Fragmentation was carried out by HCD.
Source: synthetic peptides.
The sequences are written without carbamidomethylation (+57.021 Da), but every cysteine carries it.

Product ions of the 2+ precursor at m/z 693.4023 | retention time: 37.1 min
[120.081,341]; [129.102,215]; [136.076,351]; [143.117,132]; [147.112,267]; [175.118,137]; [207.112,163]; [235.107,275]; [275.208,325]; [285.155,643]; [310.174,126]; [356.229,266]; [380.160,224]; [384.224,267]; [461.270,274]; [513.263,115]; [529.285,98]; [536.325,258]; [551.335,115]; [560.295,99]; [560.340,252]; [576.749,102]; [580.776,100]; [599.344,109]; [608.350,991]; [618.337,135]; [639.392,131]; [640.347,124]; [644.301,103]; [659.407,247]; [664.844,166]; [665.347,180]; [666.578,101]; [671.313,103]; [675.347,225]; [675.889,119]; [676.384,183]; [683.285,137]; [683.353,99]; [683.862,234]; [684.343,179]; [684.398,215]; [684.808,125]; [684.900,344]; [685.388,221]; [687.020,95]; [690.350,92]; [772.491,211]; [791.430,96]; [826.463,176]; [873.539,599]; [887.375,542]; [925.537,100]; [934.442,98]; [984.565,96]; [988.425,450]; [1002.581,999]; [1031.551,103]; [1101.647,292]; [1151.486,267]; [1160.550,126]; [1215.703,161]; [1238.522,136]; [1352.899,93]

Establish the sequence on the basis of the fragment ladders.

With m/z 693.4023 and charge 2+, the precursor has a neutral mass of 1384.790 Da.

For the y series, read from the C-terminus and start from water plus a proton (19.018):
y1 147.112: +128.094 = K
y2 275.208: +128.096 = K
y(n) 461.270: +186.062 = a mass that would fit W, or A + D, or E + G
y(n) 560.340: +99.070 = V
y(n) 659.407: +99.067 = V
y(n) 772.491: +113.084 = L/I
y(n) 873.539: +101.048 = T
y(n) 1002.581: +129.042 = E
y(n) 1101.647: +99.066 = V
y(n) 1215.703: +114.056 = N
MH+ exceeds the last y ion by 170.09, corresponding to a mass that would fit A + V, or G + L/I

Take a proton (1.007) as the start and read the b series from the N-terminus:
b(n) 285.155: +284.148 = a mass that would fit Q + R
b(n) 384.224: +99.069 = V
b(n) 513.263: +129.039 = E
b(n) 826.463: +313.200 = a gap, left open
b(n) 925.537: +99.074 = V

These steps get as far as (170.09 Da)NVETLVV(186.062 Da)KK, leaving the gaps open. L = Leu or Ile.

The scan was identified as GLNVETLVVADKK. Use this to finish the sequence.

170.09: GL, 170.106 by calculation
186.062: AD, 186.064 by calculation
The whole peptide comes to 1384.793 Da, against 1384.790 measured.

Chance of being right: 0.99
Fragment matches:
mz,ion
147.112,y1+
275.208,y2+
461.270,y4+
560.340,y5+
659.407,y6+
772.491,y7+
873.539,y8+
1002.581,y9+
1101.647,y10+
1215.703,y11+
608.350,y11++
285.155,b3+
384.224,b4+
513.263,b5+
826.463,b8+
925.537,b9+
129.102,y1-H2O+
984.565,y9-H2O+
599.344,y11-H2O++
143.117,a2+
356.229,a4+
684.398,precursor-H2O++
684.900,precursor-H2O++ M+1